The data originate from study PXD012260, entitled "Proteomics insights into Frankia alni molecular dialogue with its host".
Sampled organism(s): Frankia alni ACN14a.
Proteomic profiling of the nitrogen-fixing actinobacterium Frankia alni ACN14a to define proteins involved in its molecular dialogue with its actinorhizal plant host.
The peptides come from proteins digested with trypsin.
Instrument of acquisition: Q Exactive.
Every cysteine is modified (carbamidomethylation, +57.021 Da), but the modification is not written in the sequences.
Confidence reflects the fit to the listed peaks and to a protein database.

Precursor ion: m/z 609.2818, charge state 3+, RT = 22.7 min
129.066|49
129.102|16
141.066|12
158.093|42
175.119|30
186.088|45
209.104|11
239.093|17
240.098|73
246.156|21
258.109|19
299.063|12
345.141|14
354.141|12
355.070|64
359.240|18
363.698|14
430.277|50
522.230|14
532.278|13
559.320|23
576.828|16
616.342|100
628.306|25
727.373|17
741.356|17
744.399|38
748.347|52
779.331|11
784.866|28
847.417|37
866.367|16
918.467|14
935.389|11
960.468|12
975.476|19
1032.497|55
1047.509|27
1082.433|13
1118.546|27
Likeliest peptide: [Acetyl]-SQSPEHASSEQGEALAR [99%]
Error: -0.1 ppm | Share of listed intensity explained: 61% | Protein: Transcription termination/antitermination protein NusG (nusG, Q0RRT7) | Position in protein: 2-18 | Organism: Frankia alni | Observed mass: 1824.824 Da | Order taken from the database: S1-Q2, P4-E5, S9-E10
Fragment assignments:
616.342	y6
240.098	b2-H2O
430.277	y4
158.093	y1-NH3
744.399	y7
175.119	y1
784.866	y15^2
1047.509	y10
1118.546	y11
628.306	y12^2
559.320	y5
246.156	y2
258.109	b2
359.240	y3
741.356	y14^2
727.373	y7-NH3
866.367	b8
522.230	int. PEHAS
345.141	b3
363.698	y7-H2O^2
1082.433	b10
960.468	y9
935.389	b9-H2O
209.104	int. HA
779.331	b7
Likely co-fragmented peptide: NAGGAVTDDEIR, 2+, precursor 609.29. Ions: b2 186.088, y6 748.347, y7 847.417, y9 975.476, y10 1032.497